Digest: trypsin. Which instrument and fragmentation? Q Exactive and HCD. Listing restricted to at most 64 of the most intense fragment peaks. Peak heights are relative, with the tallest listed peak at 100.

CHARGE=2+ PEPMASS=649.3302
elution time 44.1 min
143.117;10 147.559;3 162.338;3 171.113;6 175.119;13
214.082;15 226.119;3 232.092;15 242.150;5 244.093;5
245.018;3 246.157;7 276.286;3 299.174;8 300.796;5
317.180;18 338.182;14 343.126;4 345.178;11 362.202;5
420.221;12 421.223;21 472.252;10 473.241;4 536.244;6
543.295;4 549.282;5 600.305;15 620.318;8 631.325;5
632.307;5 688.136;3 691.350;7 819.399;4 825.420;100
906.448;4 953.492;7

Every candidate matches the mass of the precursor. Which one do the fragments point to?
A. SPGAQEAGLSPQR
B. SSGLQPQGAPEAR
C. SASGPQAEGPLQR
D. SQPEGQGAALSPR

Choice B, SSGLQPQGAPEAR.

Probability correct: 0.99
Assignments: 175.119 is y1, 246.157 is y2, 472.252 is y4, 543.295 is y5, 600.305 is y6, 825.420 is y8, 953.492 is y9, 232.092 is b3, 345.178 is b4, 473.241 is b5, 214.082 is b3-H2O, 906.448 is b10-NH3, 317.180 is a4, 143.117 is int GL-CO, 171.113 is int GL, 226.119 is int QP, 242.150 is int LQ, 299.174 is int GLQ